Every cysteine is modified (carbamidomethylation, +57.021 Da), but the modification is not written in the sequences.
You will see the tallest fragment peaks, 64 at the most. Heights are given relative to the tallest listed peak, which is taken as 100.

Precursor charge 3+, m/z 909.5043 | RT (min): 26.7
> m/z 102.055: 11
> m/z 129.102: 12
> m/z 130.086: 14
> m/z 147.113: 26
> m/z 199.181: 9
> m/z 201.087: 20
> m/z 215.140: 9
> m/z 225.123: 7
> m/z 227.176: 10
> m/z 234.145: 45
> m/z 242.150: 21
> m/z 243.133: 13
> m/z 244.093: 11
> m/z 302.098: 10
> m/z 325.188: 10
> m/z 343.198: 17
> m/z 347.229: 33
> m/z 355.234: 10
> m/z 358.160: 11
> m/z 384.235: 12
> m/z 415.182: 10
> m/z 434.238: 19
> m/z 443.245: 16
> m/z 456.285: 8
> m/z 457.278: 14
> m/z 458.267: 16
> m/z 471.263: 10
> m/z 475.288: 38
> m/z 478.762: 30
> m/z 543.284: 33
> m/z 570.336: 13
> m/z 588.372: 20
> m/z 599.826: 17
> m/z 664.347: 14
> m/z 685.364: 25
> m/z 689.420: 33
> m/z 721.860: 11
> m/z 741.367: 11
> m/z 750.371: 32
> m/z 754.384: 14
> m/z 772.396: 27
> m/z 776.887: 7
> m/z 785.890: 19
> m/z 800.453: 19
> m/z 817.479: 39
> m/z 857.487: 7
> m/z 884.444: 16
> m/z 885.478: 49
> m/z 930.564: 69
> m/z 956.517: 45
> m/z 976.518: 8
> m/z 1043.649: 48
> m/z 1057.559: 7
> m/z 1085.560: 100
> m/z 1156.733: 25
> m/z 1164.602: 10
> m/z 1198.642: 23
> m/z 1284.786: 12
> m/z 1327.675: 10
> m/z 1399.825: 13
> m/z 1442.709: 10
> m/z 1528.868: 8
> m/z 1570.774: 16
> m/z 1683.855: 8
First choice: RGAVSVDSLAELEDGALLLQTLQLSK
Chance of being right: 0.99
Mods: none
Chemical formula: C118H204N32O41
Matched intensity: 96%
Backbone bonds with an ion: 22 of 25
From protein: Rho GTPase-activating protein 36 (ARHGAP36, Q6ZRI8)
Position in protein: 185-210
Protein's organism: Homo sapiens
Precursor neutral mass: 2725.491 Da
Ions assigned: b11 = 1085.560 | y8 = 930.564 | b9 = 885.478 | y9 = 1043.649 | b10 = 956.517 | y2 = 234.145 | y7 = 817.479 | y4 = 475.288 | y6 = 689.420 | y3 = 347.229 | b11(2+) = 543.284 | b15(2+) = 750.371 | b10(2+) = 478.762 | b8 = 772.396 | y1 = 147.113 | y10 = 1156.733 | b7 = 685.364 | b12 = 1198.642 | internal LQ = 242.150 | internal AE = 201.087 | y5 = 588.372 | b9-18(2+) = 434.238 | b16(2+) = 785.890 | y7-17 = 800.453 | b12(2+) = 599.826 | internal LQT = 343.198 | b16 = 1570.774 | b9(2+) = 443.245 | b13(2+) = 664.347 | y4-18 = 457.278 | b8-18 = 754.384 | y1-17 = 130.086 | b6 = 570.336 | internal EL = 243.133 | y13 = 1399.825 | b4 = 384.235 | y1-18 = 129.102 | y12 = 1284.786 | internal LED = 358.160 | b14(2+) = 721.860 | b15-18(2+) = 741.367 | imm E = 102.055 | internal DGA = 244.093 | internal LQT-18 = 325.188 | b5 = 471.263 | internal LEDG = 415.182 | internal LL = 227.176 | internal EDG = 302.098 | b14 = 1442.709 | internal LLQ = 355.234 | b13 = 1327.675 | internal TL = 215.140 | internal LL-28 = 199.181 | b17 = 1683.855 | internal LLQT = 456.285 | y14 = 1528.868 | a9 = 857.487 | b16-18(2+) = 776.887 | internal EL-18 = 225.123 | a11 = 1057.559

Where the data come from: Organisms in this study: Homo sapiens and Mus musculus. Sample details: strain: SH-SY5Y; material: SH-SY5Y cells differentiated into neurons; genotype: wild type; treatment: anti-sacsin immunoprecipitation; extract: sacsin immunoprecipitation eluate; method: Q Exactive HF. Protein digestion was performed with trypsin. The data were collected using HCD fragmentation.